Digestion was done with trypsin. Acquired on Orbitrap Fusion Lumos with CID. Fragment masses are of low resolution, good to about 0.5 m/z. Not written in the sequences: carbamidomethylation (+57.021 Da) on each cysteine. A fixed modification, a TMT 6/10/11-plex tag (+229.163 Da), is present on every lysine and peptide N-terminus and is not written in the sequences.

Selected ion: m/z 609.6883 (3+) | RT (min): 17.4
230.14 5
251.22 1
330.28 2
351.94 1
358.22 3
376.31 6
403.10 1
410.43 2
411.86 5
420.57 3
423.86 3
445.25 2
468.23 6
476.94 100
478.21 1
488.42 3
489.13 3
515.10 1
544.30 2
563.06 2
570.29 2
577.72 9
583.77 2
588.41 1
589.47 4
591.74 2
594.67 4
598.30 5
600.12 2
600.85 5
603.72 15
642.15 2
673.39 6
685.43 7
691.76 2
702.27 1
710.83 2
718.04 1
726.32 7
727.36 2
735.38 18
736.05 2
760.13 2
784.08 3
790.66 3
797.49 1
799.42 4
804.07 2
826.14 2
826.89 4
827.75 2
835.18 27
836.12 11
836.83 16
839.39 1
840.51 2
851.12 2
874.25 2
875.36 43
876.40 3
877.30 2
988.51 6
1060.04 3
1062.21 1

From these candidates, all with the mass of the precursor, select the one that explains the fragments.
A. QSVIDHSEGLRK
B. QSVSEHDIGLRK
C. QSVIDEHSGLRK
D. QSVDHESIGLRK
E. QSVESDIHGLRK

Choice E (QSVESDIHGLRK).

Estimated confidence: 0.99
Labelled peaks: 376.31 (y1), 476.94 (y6 2+), 577.72 (y8 2+), 735.38 (y11 2+), 544.30 (b3), 673.39 (b4), 875.36 (b6), 988.51 (b7), 591.74 (b9 2+), 685.43 (y4-NH3), 603.72 (precursor-H2O 3+), 876.40 (b6 iso1)